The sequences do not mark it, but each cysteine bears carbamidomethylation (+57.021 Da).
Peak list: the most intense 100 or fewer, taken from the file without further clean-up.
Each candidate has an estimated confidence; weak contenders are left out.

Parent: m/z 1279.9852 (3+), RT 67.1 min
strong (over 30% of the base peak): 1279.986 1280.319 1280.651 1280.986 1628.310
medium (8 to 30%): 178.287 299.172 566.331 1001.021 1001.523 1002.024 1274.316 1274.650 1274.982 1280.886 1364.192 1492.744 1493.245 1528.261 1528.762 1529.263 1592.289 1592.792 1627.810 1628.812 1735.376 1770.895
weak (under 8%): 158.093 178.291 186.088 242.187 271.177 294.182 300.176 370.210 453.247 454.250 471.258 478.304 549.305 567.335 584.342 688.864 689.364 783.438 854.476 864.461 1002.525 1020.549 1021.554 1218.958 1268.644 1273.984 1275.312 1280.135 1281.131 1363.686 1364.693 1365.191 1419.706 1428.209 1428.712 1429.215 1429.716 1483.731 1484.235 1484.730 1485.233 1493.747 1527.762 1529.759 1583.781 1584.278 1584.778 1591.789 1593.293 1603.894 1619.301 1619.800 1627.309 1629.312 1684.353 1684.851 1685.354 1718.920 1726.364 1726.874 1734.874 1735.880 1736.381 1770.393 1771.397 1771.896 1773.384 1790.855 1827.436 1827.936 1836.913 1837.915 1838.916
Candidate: NALATIAQAQEESLGDN(-nh3)KPADDLLNLEGVDRDLAFK
Probability correct: 65%
Peak annotations: {"294.182": "y2", "478.304": "y4", "864.461": "y7", "1020.549": "y9", "688.864": "y12++", "1001.021": "y18++", "1364.192": "y25++", "1428.712": "y26++", "1492.744": "y27++", "1528.261": "y28++", "1592.289": "y29++", "1627.810": "y30++", "1684.353": "y31++", "1734.874": "y32++", "1770.393": "y33++", "186.088": "b2", "299.172": "b3", "370.210": "b4", "471.258": "b5", "584.342": "b6", "783.438": "b8", "854.476": "b9", "1837.915": "b18", "1419.706": "y26-H2O++", "1483.731": "y27-H2O++", "1484.235": "y27-NH3++", "1583.781": "y29-NH3++", "1619.301": "y30-NH3++", "1726.364": "y32-NH3++", "453.247": "b5-H2O", "566.331": "b6-H2O", "158.093": "a2", "271.177": "a3", "1273.984": "precursor-H2O+++", "1274.316": "precursor-NH3+++", "1279.986": "precursor+++", "300.176": "b3 M+1", "454.250": "b5-H2O M+1", "567.335": "b6-H2O M+1", "689.364": "y12++ M+1", "1001.523": "y18++ M+1", "1002.024": "y18++ M+2", "1002.525": "y18++ M+3", "1021.554": "y9 M+1", "1274.650": "precursor-NH3+++ M+1", "1274.982": "precursor-NH3+++ M+2", "1275.312": "precursor-NH3+++ M+3", "1280.319": "precursor+++ M+1", "1280.651": "precursor+++ M+2", "1280.986": "precursor+++ M+3", "1364.693": "y25++ M+1", "1365.191": "y25++ M+2", "1429.215": "y26++ M+1", "1429.716": "y26++ M+2", "1484.730": "y27-NH3++ M+1", "1485.233": "y27-NH3++ M+2", "1493.245": "y27++ M+1", "1493.747": "y27++ M+2", "1528.762": "y28++ M+1", "1529.263": "y28++ M+2", "1529.759": "y28++ M+3", "1584.278": "y29-NH3++ M+1", "1584.778": "y29-NH3++ M+2", "1592.792": "y29++ M+1", "1593.293": "y29++ M+2", "1619.800": "y30-NH3++ M+1", "1628.310": "y30++ M+1", "1628.812": "y30++ M+2", "1629.312": "y30++ M+3", "1684.851": "y31++ M+1", "1685.354": "y31++ M+2", "1726.874": "y32-NH3++ M+1", "1735.376": "y32++ M+1", "1735.880": "y32++ M+2", "1736.381": "y32++ M+3", "1770.895": "y33++ M+1", "1771.397": "y33++ M+2", "1771.896": "y33++ M+3", "1838.916": "b18 M+1"}

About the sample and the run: The specimen is from Escherichia coli. Recorded for this sample: fraction: peptide SEC fraction 5. Digest: trypsin. Acquisition: HCD on Orbitrap Fusion Lumos.